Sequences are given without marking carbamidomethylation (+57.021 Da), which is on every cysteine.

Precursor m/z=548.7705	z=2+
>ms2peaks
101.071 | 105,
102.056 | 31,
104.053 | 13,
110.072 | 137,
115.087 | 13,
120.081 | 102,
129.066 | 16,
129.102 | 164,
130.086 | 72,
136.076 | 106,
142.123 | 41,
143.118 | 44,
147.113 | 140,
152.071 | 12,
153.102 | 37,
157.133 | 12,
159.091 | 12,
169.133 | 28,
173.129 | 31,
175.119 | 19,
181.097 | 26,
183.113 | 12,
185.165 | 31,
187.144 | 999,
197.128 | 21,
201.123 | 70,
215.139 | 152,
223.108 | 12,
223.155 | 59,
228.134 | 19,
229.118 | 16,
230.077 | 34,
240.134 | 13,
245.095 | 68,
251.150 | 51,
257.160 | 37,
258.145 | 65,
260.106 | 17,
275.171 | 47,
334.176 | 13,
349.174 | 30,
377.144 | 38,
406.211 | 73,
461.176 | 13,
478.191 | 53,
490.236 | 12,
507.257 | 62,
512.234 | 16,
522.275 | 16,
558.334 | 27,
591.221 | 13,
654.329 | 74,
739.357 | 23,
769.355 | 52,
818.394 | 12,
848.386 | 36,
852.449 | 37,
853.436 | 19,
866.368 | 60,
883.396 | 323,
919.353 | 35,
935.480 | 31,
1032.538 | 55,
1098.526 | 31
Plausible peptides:
* PM[+15.9949]INLYSDK, 0.60
* P[+15.9949]MINLYSDK, 0.20
The peaks do not settle the modification site.
Precursor neutral mass: 1095.526 Da
Fragment assignments, assuming the first: Imm-M = 104.053, y1-H2O = 129.102, y1-NH3 = 130.086, Imm-Y = 136.076, y1 = 147.113, b2-CH4SO = 181.097, b2 = 245.095, y3 = 349.174, y4 = 512.234, y6 = 739.357, y7 = 852.449, y8-CH4SO = 935.480

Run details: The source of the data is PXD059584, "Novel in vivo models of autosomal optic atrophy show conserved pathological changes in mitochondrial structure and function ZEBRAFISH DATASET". The sample was obtained from Danio rerio. 25 larval heads lysed in LYSE buffer with beads and sonication; iST kit (PreOmics) digestion; C18 nano-LC (Ultimate 3000 RSLCnano) on Q Exactive, HCD; MaxQuant label-free quantification. The sample was digested using trypsin. Instrument for these spectra: Q Exactive. Peaks come from MaxQuant's processed lists, in which most multiply charged fragments are given as 1+.